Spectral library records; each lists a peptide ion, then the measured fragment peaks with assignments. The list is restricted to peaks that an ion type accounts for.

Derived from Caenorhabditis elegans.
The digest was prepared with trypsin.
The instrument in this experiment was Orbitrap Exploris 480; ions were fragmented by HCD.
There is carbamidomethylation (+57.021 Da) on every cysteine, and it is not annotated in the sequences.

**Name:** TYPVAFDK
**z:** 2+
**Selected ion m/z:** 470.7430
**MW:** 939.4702
ProductMz  Relative  Annotation
120.080  44  imm(F)
129.102  31  y1-H2O
130.086  11  y1-NH3
136.075  22  imm(Y)
147.112  17  y1
237.122  100  a2
262.139  9  y2
265.118  11  b2
268.163  7  internal PVA
338.686  20  y6²⁺
409.207  6  y3
415.232  6  internal PVAF
480.242  23  y4
530.257  10  internal PVAFD
579.309  11  y5
676.360  59  y6
Reliability: confident

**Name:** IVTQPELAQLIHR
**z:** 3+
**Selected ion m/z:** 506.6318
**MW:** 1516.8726
ProductMz  Relative  Annotation
173.128  6  internal VT-CO
175.118  20  y1
183.112  4  internal VT-H2O
185.164  100  a2
199.106  8  internal PE-CO
200.102  3  internal AQ
201.123  6  internal VT
202.119  5  internal TQ-CO
212.102  8  internal TQ-H2O
213.158  35  b2
227.101  22  internal PE
230.112  44  internal TQ
312.176  15  y2
314.207  3  b3
325.191  3  y5-NH3²⁺
340.184  12  internal PEL
425.260  16  y3
425.767  4  y7²⁺
521.304  3  b5-H2O
529.805  3  y9-H2O²⁺
530.298  3  y9-NH3²⁺
530.799  4  y9-NH3²⁺ M+1
538.342  20  y4
538.811  99  y9²⁺
593.838  15  y10-H2O²⁺
594.333  18  y10-NH3²⁺
644.858  4  y11-NH3²⁺
652.367  4  internal PELAQL
653.364  5  y11²⁺
666.403  24  y5
737.437  32  y6
763.427  3  b7-H2O
834.476  3  b8-H2O
850.521  25  y7
979.568  15  y8
1059.589  3  y9-NH3
1076.614  85  y9
Reliability: confident

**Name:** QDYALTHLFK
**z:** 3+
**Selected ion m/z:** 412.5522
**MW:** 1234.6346
ProductMz  Relative  Annotation
120.081  21  imm(F)
129.101  23  y1-H2O
130.086  13  y1-NH3
136.075  100  imm(Y)
147.112  24  y1
157.132  19  internal AL-CO
185.127  8  internal AL
207.112  14  internal YA-CO
215.137  5  internal LT
226.082  5  b2-H2O
227.066  7  b2-NH3
235.107  6  internal YA
239.111  9  internal TH
251.101  19  internal DY-CO
251.150  10  internal HL
272.665  8  y4²⁺
279.096  5  internal DY
294.180  11  y2
314.182  4  y5-H2O²⁺
323.187  14  y5²⁺
352.197  15  internal LTH
379.731  12  y6²⁺
389.145  5  b3-H2O
390.130  9  b3-NH3
406.187  7  b7-H2O²⁺
406.548  12  prec-H2O³⁺
406.682  7  b7-NH3²⁺
407.269  8  y3
415.246  19  y7²⁺
460.183  13  b4-H2O
465.280  7  internal LTHL
544.321  16  y4
573.260  5  b5-H2O
627.355  6  y5-H2O
645.365  29  y5
758.453  14  y6
829.492  7  y7
Reliability: confident

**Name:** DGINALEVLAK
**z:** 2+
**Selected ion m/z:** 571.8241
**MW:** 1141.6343
ProductMz  Relative  Annotation
129.102  19  y1-H2O
130.086  10  y1-NH3
143.117  10  internal GI-CO
147.112  24  y1
158.092  5  internal NA-CO
171.112  4  internal GI
173.055  13  b2
185.126  4  internal AL
186.086  9  internal NA
200.138  10  y2-H2O
201.122  5  y2-NH3
215.138  16  internal LE-CO
218.148  26  y2
228.133  10  internal IN
243.133  9  internal LE
258.144  15  a3
286.139  21  b3
299.171  5  internal INA
314.170  5  internal ALE
331.231  25  y3
342.200  9  internal LEV
400.184  7  b4
413.236  10  internal ALEV
428.213  13  internal NALE
430.302  20  y4
454.193  7  b5-NH3
471.221  9  b5
541.332  6  y5-H2O
559.343  34  y5
672.426  51  y6
743.464  38  y7
840.483  16  y8-NH3
857.504  100  y8
Reliability: confident